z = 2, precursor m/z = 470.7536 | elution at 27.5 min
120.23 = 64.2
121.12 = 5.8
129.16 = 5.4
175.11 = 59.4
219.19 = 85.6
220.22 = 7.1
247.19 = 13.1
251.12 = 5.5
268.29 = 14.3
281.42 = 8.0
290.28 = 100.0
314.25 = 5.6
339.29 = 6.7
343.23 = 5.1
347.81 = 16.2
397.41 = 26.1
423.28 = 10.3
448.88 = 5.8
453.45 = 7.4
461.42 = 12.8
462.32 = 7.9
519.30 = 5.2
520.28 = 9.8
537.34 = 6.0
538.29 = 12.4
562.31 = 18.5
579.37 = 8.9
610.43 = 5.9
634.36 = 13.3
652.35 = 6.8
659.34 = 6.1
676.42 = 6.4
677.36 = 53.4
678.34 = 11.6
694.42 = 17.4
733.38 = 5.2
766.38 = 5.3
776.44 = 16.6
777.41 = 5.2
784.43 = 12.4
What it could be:
- FVDTFRR, probability 99%
Precursor mass error: -0.0 ppm
Matched intensity: 65%
Stretches of unproven order: T4-F5
Peak labels:
120.23 = 64.2 [unassigned]
121.12 = 5.8 [unassigned]
129.16 = 5.4 [unassigned]
175.11 = 59.4 [y1]
219.19 = 85.6 [a2]
220.22 = 7.1 [unassigned]
247.19 = 13.1 [b2]
251.12 = 5.5 [unassigned]
268.29 = 14.3 [unassigned]
281.42 = 8.0 [unassigned]
290.28 = 100.0 [y4 2+]
314.25 = 5.6 [y2-NH3]
339.29 = 6.7 [unassigned]
343.23 = 5.1 [unassigned]
347.81 = 16.2 [y5 2+]
397.41 = 26.1 [y6 2+]
423.28 = 10.3 [unassigned]
448.88 = 5.8 [unassigned]
453.45 = 7.4 [unassigned]
461.42 = 12.8 [unassigned]
462.32 = 7.9 [unassigned]
519.30 = 5.2 [unassigned]
520.28 = 9.8 [unassigned]
537.34 = 6.0 [unassigned]
538.29 = 12.4 [unassigned]
562.31 = 18.5 [y4-NH3]
579.37 = 8.9 [y4]
610.43 = 5.9 [b5]
634.36 = 13.3 [unassigned]
652.35 = 6.8 [unassigned]
659.34 = 6.1 [unassigned]
676.42 = 6.4 [y5-H2O]
677.36 = 53.4 [y5-NH3]
678.34 = 11.6 [y5-NH3 iso1]
694.42 = 17.4 [y5]
733.38 = 5.2 [unassigned]
766.38 = 5.3 [b6]
776.44 = 16.6 [y6-NH3]
777.41 = 5.2 [y6-NH3 iso1]
784.43 = 12.4 [unassigned]

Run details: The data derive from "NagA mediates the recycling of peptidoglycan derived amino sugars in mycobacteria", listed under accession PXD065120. This one is from Mycolicibacterium smegmatis. Sample conditions: material: whole cells; medium: Middlebrook 7H9; time: mid-exponential phase (OD600 0.8); genotype: wild type. Enzyme used for proteolysis: trypsin. Acquisition was done on Orbitrap Fusion. The fragment scans are low resolution (about ±0.5 m/z).